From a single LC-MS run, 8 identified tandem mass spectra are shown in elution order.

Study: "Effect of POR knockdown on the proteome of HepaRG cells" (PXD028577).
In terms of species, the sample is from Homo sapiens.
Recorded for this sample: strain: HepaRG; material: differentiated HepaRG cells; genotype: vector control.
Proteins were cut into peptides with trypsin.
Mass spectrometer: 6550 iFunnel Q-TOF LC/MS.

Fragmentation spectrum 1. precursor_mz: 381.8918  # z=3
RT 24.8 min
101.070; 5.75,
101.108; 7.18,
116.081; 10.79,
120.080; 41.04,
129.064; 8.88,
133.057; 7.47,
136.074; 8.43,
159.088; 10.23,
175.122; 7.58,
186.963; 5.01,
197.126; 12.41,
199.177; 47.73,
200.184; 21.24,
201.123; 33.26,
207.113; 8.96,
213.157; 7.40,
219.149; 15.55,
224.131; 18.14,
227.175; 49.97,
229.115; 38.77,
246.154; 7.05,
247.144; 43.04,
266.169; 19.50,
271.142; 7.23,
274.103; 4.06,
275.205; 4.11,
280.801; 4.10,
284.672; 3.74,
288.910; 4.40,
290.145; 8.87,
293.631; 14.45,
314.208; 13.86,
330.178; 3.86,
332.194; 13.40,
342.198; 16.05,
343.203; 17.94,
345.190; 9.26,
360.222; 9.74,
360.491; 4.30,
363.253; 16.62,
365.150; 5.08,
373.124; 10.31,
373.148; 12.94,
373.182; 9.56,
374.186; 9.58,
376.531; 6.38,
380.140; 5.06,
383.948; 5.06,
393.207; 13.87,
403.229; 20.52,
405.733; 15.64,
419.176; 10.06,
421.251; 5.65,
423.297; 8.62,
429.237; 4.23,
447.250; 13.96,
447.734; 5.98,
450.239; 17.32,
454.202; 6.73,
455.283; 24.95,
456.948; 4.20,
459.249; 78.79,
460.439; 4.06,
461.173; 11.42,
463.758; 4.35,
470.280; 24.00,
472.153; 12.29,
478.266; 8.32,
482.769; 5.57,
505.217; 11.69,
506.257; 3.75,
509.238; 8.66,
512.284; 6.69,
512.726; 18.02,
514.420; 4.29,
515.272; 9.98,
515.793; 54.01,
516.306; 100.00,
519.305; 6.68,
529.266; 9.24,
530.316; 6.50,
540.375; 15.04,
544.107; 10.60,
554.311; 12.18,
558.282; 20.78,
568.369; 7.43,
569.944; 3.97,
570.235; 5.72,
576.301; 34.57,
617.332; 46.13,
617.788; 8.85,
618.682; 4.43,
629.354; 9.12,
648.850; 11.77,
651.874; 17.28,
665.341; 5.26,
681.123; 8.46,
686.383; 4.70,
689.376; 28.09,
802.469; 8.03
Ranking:
  LLDLLKGDEK (prob. 0.95)
Modifications: none
Molecular formula: C51H90N12O17
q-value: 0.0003
From protein: Outer dynein arm-docking complex subunit 3 (ODAD3, A5D8V7)
Measured neutral mass: 1142.654 Da
Interpreted peaks:
459.249 → y_8++
515.793 → y_9++
227.175 → b_2
199.177 → a_2
576.301 → y_5
689.376 → y_6
455.283 → b_4
558.282 → y_5-H2O
450.239 → y_8-H2O++
342.198 → b_3
540.375 → a_5
314.208 → a_3
345.190 → y_6++
802.469 → y_7
568.369 → b_5
101.108 → imm. K

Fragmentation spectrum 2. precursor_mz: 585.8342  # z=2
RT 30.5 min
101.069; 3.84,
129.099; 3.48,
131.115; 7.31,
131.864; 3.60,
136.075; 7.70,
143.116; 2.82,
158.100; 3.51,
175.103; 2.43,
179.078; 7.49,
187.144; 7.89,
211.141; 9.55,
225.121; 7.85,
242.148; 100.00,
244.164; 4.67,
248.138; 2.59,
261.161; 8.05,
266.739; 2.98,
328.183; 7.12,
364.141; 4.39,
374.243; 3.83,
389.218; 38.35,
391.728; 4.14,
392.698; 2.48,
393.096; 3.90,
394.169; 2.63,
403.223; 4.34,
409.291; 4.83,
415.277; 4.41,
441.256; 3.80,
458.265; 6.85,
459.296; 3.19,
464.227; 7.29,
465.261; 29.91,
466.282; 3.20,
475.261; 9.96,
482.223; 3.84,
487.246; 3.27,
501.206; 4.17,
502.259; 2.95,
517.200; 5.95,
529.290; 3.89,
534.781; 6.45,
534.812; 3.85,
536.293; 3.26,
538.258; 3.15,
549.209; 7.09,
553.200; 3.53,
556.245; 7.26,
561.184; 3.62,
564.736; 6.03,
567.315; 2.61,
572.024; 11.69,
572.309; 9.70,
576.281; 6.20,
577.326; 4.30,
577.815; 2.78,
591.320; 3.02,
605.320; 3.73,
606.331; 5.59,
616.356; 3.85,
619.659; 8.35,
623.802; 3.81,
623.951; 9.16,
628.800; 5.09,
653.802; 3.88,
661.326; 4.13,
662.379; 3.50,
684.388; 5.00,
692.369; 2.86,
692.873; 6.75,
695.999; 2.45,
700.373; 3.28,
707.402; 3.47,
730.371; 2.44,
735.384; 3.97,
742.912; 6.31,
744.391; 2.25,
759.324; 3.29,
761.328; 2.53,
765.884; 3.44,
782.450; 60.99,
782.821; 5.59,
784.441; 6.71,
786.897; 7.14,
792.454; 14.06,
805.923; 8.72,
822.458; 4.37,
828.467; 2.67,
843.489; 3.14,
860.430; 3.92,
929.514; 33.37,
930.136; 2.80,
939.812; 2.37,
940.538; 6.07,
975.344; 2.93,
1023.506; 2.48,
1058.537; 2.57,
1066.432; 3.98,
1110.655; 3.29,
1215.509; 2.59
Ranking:
  LQFPLPTAQR (prob. 0.99)
Modifications: none
Molecular formula: C54H87N15O14
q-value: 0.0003
From protein: Galactokinase (GALK1, P51570)
Measured neutral mass: 1169.654 Da
Interpreted peaks:
242.148 → b_2
782.450 → y_7
389.218 → b_3
929.514 → y_8
465.261 → y_8++
475.261 → y_4
572.309 → y_5
211.141 → int(PL)
225.121 → b_2-NH3
577.326 → prec-NH3++
391.728 → y_7++
529.290 → y_9++
101.069 → imm. Q

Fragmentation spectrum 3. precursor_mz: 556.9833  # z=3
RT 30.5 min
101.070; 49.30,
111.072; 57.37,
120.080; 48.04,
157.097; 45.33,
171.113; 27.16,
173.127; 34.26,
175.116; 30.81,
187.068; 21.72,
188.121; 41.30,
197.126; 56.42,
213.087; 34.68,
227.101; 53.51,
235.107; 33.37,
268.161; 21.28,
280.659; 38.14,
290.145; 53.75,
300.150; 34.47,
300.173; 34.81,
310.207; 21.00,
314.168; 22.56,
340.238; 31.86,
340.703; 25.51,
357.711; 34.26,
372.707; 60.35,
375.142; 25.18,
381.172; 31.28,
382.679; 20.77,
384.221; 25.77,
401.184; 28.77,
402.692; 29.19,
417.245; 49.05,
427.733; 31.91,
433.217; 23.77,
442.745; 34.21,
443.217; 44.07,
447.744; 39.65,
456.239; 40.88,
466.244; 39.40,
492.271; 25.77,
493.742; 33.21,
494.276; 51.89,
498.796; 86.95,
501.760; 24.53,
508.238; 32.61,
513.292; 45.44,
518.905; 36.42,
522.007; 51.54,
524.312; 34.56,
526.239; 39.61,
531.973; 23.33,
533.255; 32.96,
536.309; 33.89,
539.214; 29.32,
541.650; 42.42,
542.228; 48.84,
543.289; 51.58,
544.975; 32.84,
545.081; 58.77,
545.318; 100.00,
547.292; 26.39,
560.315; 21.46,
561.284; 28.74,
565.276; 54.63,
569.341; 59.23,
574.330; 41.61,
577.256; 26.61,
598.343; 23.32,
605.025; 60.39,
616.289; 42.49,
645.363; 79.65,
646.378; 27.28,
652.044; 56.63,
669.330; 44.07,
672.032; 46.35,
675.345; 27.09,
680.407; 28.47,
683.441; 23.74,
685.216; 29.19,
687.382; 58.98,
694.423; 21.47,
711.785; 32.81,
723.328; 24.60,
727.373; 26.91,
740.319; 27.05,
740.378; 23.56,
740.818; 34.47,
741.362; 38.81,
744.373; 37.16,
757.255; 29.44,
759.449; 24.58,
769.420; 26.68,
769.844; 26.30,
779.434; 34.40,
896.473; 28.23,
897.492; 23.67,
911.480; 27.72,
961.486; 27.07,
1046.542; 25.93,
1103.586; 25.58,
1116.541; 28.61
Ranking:
  LGKPGLGGSSGLAGAWLK (prob. 0.90)
Modifications: none
Molecular formula: C76H125N21O21
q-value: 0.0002
From protein: Methylated-DNA--protein-cysteine methyltransferase (MGMT, P16455)
Measured neutral mass: 1667.928 Da
Interpreted peaks:
645.363 → y_6
543.289 → y_12-H2O++
574.330 → y_5
456.239 → b_11++
447.744 → b_11-NH3++
442.745 → y_9-H2O++
427.733 → b_10++
680.407 → b_8
911.480 → b_11
171.113 → b_2
769.420 → y_17-H2O++
1046.542 → y_11
384.221 → b_9++
1103.586 → y_12
340.703 → b_8++

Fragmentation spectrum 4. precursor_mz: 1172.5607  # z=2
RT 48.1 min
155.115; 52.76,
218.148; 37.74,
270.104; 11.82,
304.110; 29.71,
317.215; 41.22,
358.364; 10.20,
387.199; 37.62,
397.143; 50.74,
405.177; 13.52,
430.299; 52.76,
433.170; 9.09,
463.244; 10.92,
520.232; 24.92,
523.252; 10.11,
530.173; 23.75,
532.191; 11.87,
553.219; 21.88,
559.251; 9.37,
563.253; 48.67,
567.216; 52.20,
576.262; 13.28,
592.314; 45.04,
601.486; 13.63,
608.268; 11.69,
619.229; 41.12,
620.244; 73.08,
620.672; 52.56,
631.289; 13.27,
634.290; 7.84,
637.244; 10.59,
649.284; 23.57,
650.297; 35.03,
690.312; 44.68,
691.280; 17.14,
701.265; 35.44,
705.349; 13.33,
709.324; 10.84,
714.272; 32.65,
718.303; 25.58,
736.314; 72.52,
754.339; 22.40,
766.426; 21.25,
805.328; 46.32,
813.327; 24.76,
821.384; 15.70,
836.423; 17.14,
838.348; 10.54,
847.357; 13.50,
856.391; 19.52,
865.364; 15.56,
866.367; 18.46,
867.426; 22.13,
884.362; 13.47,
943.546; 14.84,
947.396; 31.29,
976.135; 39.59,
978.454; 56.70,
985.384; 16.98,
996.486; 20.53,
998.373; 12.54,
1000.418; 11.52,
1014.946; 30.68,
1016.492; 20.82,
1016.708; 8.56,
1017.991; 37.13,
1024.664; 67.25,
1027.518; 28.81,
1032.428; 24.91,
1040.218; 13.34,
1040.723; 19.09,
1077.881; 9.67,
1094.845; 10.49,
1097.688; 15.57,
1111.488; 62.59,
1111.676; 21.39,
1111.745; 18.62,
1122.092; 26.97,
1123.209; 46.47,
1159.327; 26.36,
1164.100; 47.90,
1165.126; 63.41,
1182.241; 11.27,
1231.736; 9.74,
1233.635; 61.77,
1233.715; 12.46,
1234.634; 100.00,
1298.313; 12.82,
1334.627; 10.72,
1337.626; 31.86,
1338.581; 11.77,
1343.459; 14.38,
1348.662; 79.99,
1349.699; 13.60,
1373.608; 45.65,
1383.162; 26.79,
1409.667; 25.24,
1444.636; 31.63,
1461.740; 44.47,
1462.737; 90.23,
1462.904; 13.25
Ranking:
  ESSFDAVFLDPFDNC[Carbamidomethyl]GLIVAK (prob. 0.90)
Modifications: carbamidomethylation on C15
Molecular formula: C106H158N24O34S
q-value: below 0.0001
From protein: UDP-glucuronosyltransferase 1A9 (UGT1A9, O60656)
Measured neutral mass: 2343.107 Da
Interpreted peaks:
1348.662 → y_12
736.314 → b_7
1111.488 → b_10
1233.635 → y_11
978.454 → b_9-H2O
430.299 → y_4
1461.740 → y_13
317.215 → y_3
619.229 → b_6-H2O
218.148 → y_2
1337.626 → b_12-H2O
304.110 → b_3
718.303 → b_7-H2O
996.486 → b_9
865.364 → b_8-H2O
637.244 → b_6
433.170 → b_4-H2O

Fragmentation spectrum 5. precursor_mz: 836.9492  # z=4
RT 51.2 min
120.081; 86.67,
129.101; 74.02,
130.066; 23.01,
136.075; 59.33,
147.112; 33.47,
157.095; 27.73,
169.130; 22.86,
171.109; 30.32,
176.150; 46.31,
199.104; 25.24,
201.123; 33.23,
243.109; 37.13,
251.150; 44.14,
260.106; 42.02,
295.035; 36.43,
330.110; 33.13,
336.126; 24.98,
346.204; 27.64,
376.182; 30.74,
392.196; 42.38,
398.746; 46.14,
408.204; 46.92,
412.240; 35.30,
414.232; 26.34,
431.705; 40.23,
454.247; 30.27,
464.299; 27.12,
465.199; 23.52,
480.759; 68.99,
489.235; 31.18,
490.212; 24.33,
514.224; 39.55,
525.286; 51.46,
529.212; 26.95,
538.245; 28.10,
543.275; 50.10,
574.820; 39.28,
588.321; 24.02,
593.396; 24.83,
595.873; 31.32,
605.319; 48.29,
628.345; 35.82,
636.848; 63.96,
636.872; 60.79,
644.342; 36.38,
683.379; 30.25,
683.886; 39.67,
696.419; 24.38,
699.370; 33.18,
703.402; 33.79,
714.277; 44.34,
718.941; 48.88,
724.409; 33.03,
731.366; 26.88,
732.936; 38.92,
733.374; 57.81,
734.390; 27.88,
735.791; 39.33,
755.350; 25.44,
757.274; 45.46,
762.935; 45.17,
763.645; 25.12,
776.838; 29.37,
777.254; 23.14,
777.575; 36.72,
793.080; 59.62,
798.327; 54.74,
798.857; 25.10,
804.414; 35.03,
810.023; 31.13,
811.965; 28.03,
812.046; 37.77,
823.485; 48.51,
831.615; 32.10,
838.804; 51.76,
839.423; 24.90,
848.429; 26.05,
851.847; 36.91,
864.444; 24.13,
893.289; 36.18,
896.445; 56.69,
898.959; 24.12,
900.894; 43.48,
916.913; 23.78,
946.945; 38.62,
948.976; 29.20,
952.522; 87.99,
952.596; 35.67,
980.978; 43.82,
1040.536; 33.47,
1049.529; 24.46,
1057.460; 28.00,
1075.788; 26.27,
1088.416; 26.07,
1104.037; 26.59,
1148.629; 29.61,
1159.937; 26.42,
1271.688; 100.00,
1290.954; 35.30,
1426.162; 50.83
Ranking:
  LHLVNFVEPVGLNYSMFIPTLLNQGTTAQK (prob. 0.90)
Modifications: none
Molecular formula: C154H242N38O43S
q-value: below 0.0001
From protein: Peroxisomal acyl-coenzyme A oxidase 1 (ACOX1, Q15067)
Measured neutral mass: 3343.768 Da
Interpreted peaks:
1271.688 → y_12
952.522 → b_8
120.081 → imm. F
129.101 → y_1-H2O
480.759 → y_9++
136.075 → imm. Y
733.374 → y_7
525.286 → b_9++
823.485 → b_7
605.319 → y_6
251.150 → b_2
980.978 → b_17++
392.196 → int(MFI)
683.886 → y_13-H2O++
574.820 → b_10++
412.240 → b_7++
147.112 → y_1
724.409 → b_6
376.182 → int(FVE)
1148.629 → b_10
346.204 → y_3
898.959 → b_16-NH3++

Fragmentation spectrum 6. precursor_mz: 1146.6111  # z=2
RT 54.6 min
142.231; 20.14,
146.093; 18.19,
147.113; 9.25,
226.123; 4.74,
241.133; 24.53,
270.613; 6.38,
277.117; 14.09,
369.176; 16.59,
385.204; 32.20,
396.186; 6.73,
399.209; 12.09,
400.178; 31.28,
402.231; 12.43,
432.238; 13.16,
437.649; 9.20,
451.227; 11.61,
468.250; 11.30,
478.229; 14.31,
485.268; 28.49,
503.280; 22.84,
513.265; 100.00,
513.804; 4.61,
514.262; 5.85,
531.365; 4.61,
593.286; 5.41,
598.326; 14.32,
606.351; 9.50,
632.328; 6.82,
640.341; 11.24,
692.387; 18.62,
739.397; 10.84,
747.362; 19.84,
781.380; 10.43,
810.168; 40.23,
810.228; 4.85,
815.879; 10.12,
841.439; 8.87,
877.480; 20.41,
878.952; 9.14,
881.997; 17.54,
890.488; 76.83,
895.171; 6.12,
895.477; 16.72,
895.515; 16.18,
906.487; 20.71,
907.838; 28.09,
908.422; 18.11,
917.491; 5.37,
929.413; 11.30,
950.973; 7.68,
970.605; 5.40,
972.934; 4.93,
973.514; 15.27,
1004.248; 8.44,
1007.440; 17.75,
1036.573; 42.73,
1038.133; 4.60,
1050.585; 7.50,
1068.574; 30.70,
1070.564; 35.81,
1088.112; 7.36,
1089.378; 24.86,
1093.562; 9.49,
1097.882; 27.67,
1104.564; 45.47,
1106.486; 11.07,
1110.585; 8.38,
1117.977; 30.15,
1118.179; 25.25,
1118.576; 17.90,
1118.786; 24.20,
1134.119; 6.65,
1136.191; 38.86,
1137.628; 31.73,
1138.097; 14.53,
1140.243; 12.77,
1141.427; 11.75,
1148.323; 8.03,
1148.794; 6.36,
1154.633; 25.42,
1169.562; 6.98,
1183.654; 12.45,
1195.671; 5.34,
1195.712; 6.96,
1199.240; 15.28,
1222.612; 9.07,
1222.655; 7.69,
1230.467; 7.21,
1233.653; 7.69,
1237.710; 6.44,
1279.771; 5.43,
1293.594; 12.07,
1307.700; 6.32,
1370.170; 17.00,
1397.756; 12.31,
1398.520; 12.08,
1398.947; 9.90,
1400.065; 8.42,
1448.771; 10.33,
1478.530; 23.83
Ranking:
  QLDGVPATIDVLPEIVEAVEGK (prob. 0.90)
Modifications: none
Molecular formula: C102H170N24O35
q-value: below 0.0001
From protein: 2-Hydroxyacid oxidase 1 (HAO1, Q9UJM8)
Measured neutral mass: 2291.208 Da
Interpreted peaks:
513.265 → b_5
890.488 → y_17++
1070.564 → y_10
385.204 → int(LDGV)
1137.628 → prec-H2O++
485.268 → y_5-H2O
503.280 → y_5
877.480 → b_9-H2O
895.477 → b_9
369.176 → int(DGVP)
973.514 → y_9
1138.097 → prec-NH3++
432.238 → y_4
1183.654 → y_11
1397.756 → y_13
1448.771 → b_14
147.113 → y_1
1222.655 → b_12
632.328 → y_6
396.186 → b_4-H2O
593.286 → b_6-NH3

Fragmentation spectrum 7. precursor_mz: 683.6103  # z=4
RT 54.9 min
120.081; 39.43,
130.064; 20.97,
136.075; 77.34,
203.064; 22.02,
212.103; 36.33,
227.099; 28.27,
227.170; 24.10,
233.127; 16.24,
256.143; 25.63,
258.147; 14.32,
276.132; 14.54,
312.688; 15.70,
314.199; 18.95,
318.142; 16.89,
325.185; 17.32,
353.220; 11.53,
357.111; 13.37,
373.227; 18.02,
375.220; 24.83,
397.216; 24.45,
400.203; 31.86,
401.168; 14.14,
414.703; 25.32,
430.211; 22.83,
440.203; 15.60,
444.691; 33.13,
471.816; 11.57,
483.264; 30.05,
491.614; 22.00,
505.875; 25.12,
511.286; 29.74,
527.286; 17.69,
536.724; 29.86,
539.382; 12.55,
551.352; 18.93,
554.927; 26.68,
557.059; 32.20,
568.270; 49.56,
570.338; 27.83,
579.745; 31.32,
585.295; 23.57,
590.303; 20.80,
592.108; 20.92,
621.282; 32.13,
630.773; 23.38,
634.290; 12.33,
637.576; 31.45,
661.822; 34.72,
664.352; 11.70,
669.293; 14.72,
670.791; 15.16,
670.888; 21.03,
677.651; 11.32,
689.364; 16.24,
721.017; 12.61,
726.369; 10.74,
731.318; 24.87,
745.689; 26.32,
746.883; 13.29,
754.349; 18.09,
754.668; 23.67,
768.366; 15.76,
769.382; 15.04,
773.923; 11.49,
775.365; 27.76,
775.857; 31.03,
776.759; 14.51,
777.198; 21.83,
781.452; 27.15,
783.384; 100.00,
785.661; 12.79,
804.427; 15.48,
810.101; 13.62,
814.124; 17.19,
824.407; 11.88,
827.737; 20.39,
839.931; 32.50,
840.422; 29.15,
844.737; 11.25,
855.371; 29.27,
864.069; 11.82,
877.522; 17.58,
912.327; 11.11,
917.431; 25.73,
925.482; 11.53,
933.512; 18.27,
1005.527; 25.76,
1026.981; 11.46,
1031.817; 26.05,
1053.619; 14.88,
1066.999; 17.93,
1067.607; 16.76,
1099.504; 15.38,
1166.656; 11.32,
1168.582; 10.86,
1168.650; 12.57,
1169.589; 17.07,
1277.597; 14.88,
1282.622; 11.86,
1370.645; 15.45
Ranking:
  KEPVGVC[Carbamidomethyl]GIIIPWNYPLMMLSWK (prob. 0.90)
Modifications: carbamidomethylation on C7
Molecular formula: C129H199N29O30S3
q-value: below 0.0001
From protein: Cytosolic 10-formyltetrahydrofolate dehydrogenase (ALDH1L1, O75891)
Measured neutral mass: 2730.412 Da
Interpreted peaks:
783.384 → y_12++
136.075 → imm. Y
839.931 → y_13++
511.286 → b_5
1005.527 → y_8
256.143 → b_5++
527.286 → b_10++
258.147 → b_2
1282.622 → y_10
664.352 → y_5
773.923 → b_14-NH3++
1166.656 → b_11
1168.582 → y_9

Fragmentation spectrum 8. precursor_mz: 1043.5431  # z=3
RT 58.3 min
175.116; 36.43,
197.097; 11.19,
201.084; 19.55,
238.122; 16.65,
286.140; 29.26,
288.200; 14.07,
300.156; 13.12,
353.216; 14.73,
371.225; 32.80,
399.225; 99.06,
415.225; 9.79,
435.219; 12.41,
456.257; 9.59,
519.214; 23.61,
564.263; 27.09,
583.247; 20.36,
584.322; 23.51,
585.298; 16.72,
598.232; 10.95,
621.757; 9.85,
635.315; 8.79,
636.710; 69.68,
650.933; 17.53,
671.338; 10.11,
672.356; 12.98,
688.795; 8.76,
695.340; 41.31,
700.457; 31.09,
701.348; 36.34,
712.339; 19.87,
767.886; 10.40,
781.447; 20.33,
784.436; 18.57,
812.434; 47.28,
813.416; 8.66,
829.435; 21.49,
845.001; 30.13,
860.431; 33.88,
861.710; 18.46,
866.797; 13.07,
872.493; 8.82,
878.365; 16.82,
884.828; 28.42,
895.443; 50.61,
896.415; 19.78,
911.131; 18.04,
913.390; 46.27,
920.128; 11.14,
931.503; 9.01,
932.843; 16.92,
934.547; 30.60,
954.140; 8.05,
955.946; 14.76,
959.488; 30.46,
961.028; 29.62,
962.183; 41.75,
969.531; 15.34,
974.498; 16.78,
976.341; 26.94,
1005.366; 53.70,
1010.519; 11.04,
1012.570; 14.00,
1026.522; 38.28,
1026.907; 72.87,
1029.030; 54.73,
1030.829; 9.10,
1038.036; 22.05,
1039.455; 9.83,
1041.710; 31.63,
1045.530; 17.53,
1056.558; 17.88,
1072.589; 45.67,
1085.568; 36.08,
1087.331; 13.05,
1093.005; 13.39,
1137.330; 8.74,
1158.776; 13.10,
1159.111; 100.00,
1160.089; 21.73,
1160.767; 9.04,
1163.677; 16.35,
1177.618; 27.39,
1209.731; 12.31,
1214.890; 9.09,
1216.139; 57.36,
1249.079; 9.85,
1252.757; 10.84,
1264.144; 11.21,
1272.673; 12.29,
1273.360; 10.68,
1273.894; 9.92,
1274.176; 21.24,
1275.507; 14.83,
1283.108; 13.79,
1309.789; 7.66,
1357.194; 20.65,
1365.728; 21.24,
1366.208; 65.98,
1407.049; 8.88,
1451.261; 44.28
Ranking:
  VEGLWNLFLPAVSGLSHVDYALIAEETGK (prob. 0.90)
Modifications: none
Molecular formula: C145H222N34O43
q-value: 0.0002
From protein: Acyl-CoA dehydrogenase family member 11 (ACAD11, Q709F0)
Measured neutral mass: 3127.607 Da
Interpreted peaks:
1159.111 → y_22++
399.225 → b_4
1029.030 → y_20++
895.443 → y_17++
812.434 → b_7
1072.589 → b_9
1085.568 → y_21++
959.488 → b_8
286.140 → b_3
1365.728 → y_25++
1357.194 → y_25-NH3++
784.436 → a_7
585.298 → b_5
300.156 → int(EGL)
1272.673 → y_24++
1264.144 → y_24-NH3++
931.503 → y_9